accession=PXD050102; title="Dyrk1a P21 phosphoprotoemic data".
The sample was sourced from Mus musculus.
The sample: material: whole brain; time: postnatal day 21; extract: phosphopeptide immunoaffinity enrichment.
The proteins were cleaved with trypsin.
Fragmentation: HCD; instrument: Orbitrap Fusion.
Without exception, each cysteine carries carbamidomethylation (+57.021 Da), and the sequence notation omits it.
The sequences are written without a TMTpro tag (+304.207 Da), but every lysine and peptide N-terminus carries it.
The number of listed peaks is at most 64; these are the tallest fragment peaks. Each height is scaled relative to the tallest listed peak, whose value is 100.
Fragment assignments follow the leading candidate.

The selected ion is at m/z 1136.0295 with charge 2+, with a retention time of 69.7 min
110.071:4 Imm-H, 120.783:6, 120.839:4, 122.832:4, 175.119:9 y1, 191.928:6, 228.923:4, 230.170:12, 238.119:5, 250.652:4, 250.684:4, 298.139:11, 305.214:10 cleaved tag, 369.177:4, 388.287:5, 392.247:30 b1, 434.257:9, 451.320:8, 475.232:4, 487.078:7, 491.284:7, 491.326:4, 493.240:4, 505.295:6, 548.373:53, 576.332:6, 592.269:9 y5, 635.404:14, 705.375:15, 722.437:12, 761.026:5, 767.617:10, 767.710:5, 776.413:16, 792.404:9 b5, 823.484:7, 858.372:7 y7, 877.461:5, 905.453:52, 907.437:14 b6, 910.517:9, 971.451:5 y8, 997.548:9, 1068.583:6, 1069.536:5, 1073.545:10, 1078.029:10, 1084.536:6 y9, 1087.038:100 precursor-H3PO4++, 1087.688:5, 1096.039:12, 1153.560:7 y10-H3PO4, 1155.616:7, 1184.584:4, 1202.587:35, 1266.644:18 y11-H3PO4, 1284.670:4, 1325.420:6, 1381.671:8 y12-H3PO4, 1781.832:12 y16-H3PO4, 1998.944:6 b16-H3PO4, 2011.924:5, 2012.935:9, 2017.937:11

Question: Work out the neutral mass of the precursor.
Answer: Neutral mass = 2 × (m/z − 1.00728) = 2270.044 Da.

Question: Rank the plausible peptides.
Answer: SPTSDDIS(ph)LLHESQSDR
Match probability: 0.98
Other possibilities: nothing close